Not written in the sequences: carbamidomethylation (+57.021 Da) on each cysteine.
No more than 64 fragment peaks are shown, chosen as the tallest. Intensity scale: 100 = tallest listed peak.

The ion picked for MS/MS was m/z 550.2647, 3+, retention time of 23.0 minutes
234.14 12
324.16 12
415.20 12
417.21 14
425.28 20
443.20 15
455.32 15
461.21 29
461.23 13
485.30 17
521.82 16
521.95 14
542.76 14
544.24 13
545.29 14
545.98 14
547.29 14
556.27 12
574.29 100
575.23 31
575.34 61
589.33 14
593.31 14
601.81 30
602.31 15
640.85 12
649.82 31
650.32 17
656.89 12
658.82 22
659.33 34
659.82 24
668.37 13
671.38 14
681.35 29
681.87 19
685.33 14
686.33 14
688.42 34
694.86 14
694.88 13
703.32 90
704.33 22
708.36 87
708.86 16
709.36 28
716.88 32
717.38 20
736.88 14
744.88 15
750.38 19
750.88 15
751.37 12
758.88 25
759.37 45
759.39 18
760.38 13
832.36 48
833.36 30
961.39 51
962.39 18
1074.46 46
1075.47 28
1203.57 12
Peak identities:
234.14 → y(2)
575.34 → y(5)
688.42 → y(6)
461.21 → b(4)
574.29 → b(5)
703.32 → b(6)
832.36 → b(7)
961.39 → b(8)
1074.46 → b(9)
601.81 → b(10)(2+)
658.82 → b(11)(2+)
708.36 → b(12)(2+)
758.88 → b(13)(2+)
671.38 → y(6)-NH3
443.20 → b(4)-H2O
556.27 → b(5)-H2O
685.33 → b(6)-H2O
686.33 → b(6)-NH3
649.82 → b(11)-H2O(2+)
544.24 → parent-H2O(3+)
704.33 → b(6) M+1
833.36 → b(7) M+1
962.39 → b(8) M+1
Candidate: KCGDLEEELKNVTN - 99%
PTMs: only the fixed ones | Calculated mass: 1647.7774 Da | Share of listed intensity explained: 53% | Backbone bonds with an ion: 10 of 13 | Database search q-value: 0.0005 | Source protein: Tropomyosin alpha-4 chain (TPM4, P67936) | Protein positions: 153-166 | Taxon: Homo sapiens | Observed mass: 1647.772 Da | Cleavage: one end was not made by the enzyme | Stretches of unproven order: K1-D4

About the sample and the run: The sample material stems from Homo sapiens. Sample conditions: material: neural retina; clinical group: healthy (no visual impairment). The digesting enzyme was chymotrypsin. Acquisition instrument: timsTOF Pro 2. Expect fragment mass errors of up to 0.5 m/z.